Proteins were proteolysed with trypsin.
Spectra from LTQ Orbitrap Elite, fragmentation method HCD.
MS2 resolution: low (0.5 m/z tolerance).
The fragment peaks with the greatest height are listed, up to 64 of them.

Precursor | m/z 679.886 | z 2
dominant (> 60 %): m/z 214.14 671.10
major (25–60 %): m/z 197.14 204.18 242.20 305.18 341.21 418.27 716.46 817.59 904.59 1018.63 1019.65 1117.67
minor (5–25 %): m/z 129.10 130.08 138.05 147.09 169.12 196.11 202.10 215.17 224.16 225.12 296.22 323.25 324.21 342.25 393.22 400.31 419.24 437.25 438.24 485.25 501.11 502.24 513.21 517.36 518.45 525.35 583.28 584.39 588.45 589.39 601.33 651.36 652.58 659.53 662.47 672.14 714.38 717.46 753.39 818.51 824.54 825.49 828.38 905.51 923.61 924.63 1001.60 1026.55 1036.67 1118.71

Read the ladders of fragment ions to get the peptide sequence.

The precursor has m/z 679.886 and charge 2+, which gives a neutral mass of 1357.757 Da.

Stepping through the y ions from the C-terminus, beginning from water plus a proton (19.018):
y1 147.09: +128.07 = K/Q
y2 204.18: +57.09 = G
y3 305.18: +101.00 = T
y4 418.27: +113.09 = L/I
y5 517.36: +99.09 = V
y6 588.45: +71.09 = A
y7 659.53: +71.08 = A
y8 716.46: +56.93 = G
y9 817.59: +101.13 = T
y10 904.59: +87.00 = S
y11 1018.63: +114.04 = N
y12 1117.67: +99.04 = V
Taking the last y ion from MH+ leaves 241.09 = possibly K/Q + L/I (order not shown)

Stepping through the b ions from the N-terminus, beginning from a proton (1.007):
b2 242.20: +241.19 = possibly K/Q + L/I (order not shown)
b3 341.21: +99.01 = V

So far the sequence reads [241.19]VNSTGAAVLTG(K/Q), with masses in place of the unread parts. L is written for L/I.

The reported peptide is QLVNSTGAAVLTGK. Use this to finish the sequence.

- QL: calculated 241.143, observed 241.19
Its calculated mass is 1357.757 Da, and the precursor gives 1357.757.

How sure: very high
Interpreted peaks: [(129.10, "y1-18"), (147.09, "y1"), (204.18, "y2"), (214.14, "a2"), (224.16, "b2-18"), (242.20, "b2"), (305.18, "y3"), (323.25, "b3-18"), (324.21, "b3-17"), (341.21, "b3"), (400.31, "y4-18 or y9-18^2"), (418.27, "y4"), (419.24, "y4 13C"), (437.25, "b4-18"), (517.36, "y5"), (525.35, "b5-17"), (588.45, "y6"), (589.39, "y6 13C"), (659.53, "y7"), (671.10, "p-18^2"), (716.46, "y8"), (717.46, "y8 13C"), (753.39, "b8-18"), (817.59, "y9"), (818.51, "y9 13C"), (824.54, "b9-18"), (904.59, "y10"), (905.51, "y10 13C"), (923.61, "b10-18"), (1001.60, "y11-17"), (1018.63, "y11"), (1019.65, "y11 13C"), (1026.55, "a11"), (1036.67, "b11-18"), (1117.67, "y12"), (1118.71, "y12 13C")]